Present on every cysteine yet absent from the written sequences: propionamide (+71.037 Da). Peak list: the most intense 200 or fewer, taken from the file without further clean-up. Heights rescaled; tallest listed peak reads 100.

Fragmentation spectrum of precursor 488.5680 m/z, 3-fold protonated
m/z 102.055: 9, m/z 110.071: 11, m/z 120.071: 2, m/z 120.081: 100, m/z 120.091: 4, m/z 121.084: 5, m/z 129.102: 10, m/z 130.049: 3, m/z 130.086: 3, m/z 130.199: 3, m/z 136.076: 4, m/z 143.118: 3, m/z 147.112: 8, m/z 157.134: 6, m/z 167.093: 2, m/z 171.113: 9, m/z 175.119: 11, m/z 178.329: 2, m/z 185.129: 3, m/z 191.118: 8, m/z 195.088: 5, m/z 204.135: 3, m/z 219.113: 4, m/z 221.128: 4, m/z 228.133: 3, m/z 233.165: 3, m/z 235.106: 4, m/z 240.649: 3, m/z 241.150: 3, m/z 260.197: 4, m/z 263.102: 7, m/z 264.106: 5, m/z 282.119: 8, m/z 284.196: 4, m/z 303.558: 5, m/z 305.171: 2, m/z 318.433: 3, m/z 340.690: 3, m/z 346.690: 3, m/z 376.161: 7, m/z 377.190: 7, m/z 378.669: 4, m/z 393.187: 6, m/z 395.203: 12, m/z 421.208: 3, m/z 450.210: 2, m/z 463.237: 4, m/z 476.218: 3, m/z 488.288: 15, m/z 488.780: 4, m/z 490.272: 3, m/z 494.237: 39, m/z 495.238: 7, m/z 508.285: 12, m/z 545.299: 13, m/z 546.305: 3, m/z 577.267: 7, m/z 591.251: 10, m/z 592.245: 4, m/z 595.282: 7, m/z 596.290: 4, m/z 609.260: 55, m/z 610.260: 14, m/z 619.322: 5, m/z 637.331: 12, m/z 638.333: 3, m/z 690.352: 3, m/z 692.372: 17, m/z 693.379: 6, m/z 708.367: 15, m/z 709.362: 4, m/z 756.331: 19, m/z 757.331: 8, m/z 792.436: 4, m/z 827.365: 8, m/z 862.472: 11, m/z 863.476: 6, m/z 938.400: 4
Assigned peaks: imm(E) 102.055, imm(H) 110.071, imm(F) 120.081, imm(F) isotope 121.084, a2 167.093, y1 175.119, AF-CO internal 191.118, b2 195.088, AF internal 219.113, FD-CO internal 235.106, FD internal 263.102, b3 282.119, y2-NH3 376.161, b4-H2O 377.190, y5^2+ 378.669, y2 393.187, b4 395.203, y3-H2O 476.218, b5-H2O 490.272, y3 494.237, y3 isotope 495.238, b5 508.285, y4-H2O 591.251, y4 609.260, y4 isotope 610.260, b6-H2O 619.322, b6 637.331, b6 isotope 638.333, b7-H2O 690.352, b7 708.367, y5 756.331, y5 isotope 757.331, y6 827.365, y7-H2O 938.400
Hits: {"GHSLIEAFDTW(+31.99)R": "very likely, 90%"}
Molecular formula: C65H94N18O21; Calculated mass: 1462.6841 Da; Explained intensity: 66%; Cleavages seen: 10 of 11; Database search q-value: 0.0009; Source protein: Dihydropyrimidinase (DPYS, E1BFN6); Observed mass: 1462.682 Da; Order not fixed by the main ion series: G1-H2

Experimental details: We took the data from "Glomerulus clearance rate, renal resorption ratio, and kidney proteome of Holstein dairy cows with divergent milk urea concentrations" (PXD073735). Taxon: Bos taurus. The sample: strain: German Holstein; material: kidney cortex and medulla; medium: total mixed ration, 15% crude protein. Enzyme: trypsin. Spectrometer: Q Exactive HF.